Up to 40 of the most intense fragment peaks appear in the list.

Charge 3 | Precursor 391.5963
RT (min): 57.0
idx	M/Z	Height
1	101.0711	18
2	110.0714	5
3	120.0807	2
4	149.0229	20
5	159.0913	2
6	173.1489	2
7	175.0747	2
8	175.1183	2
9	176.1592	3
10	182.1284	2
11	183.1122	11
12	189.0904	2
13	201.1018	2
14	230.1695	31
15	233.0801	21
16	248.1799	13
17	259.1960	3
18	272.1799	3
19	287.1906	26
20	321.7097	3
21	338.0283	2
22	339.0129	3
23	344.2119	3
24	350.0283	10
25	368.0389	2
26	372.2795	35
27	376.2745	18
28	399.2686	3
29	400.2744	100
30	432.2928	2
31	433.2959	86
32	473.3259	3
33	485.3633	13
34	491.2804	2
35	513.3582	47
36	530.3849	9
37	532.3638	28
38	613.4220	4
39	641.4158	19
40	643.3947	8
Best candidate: (+229.16)-GLIQVGK(+229.16)
How sure: 0.99
Calculated monoisotopic mass: 1171.7694 Da
Intensity explained: 76%
Bonds covered: 6 of 6
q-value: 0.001
Order not shown by the fragments: none
Marked peaks: 101.0711: Q immonium, 230.1695: intact tag, 259.1960: a1, 287.1906: b1, 372.2795: a2, 376.2745: y1, 400.2744: b2, 433.2959: y2, 485.3633: a3, 513.3582: b3, 532.3638: y3, 613.4220: a4, 641.4158: b4, 643.3947: y4-17

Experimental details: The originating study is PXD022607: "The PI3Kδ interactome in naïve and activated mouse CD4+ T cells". The sample comes from Mus musculus. Sample details: material: CD4+ T cell blasts; extract: streptavidin affinity purification; mixed: p110δ-AviTag vs control pull-down, unstimulated vs TCR-stimulated. The digestion used trypsin. The instrument was Q Exactive Plus, and the fragmentation method was HCD.